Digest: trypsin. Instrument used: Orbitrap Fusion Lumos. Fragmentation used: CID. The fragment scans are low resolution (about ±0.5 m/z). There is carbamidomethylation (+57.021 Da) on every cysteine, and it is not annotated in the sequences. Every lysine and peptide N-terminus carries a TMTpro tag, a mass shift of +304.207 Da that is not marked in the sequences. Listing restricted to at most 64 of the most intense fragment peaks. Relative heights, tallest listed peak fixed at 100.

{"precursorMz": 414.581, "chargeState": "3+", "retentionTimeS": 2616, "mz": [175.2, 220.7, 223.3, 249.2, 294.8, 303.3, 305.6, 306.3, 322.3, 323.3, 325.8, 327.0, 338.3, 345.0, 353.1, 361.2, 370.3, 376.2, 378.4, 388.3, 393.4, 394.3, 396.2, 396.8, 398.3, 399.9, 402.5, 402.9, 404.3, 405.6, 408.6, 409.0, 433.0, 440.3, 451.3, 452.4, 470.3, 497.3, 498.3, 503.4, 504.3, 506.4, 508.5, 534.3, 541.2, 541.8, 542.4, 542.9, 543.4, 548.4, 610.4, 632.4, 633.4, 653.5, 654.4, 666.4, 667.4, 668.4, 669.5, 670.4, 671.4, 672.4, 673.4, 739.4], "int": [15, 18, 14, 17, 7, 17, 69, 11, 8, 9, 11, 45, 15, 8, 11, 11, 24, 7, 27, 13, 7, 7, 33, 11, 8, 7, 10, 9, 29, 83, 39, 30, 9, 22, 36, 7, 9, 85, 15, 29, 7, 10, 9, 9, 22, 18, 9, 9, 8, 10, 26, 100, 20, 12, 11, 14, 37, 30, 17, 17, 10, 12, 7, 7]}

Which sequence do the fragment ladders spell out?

Precursor m/z 414.581, charge 3+, neutral mass 1240.721 Da.

y ladder, read from the C-terminal end, beginning with water plus a proton (19.018):
y1 175.2: +156.2 = R
y2 303.3: +128.1 = Q
y3 440.3: +137.0 = H
y4 497.3: +57.0 = G
y5 610.4: +113.1 = L/I
y6 739.4: +129.0 = E
MH+ exceeds the last y ion by 502.3, corresponding to perhaps P + T, or V + V, after taking off the terminal +304.21 (order unknown)

Take a proton (1.007) as the start and read the b series from the N-terminus:
b1 404.3: +403.3 = V with the terminal +304.21
b2 503.4: +99.1 = V
b3 632.4: +129.0 = E

The match is the peptide VVEIGHQR. Its calculated mass is 1240.721 Da. These steps cannot tell L from I.

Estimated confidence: very strong, 99%
Annotation: y1 +R 175.2 | y2 +Q 303.3 | y3 +H 440.3 | y4 +G 497.3 | y4²⁺ 249.2 | y5 +I 610.4 | y5²⁺ 305.6 | y6 +E 739.4 | y6²⁺ 370.3 | b1 +V 404.3 | b2 +V 503.4 | b3 +E 632.4 | b6²⁺ +IGH 470.3 | b7²⁺ +Q 534.3 | p-H2O³⁺ 408.6 | y4 13C 498.3 | b2 13C 504.3 | b3 13C 633.4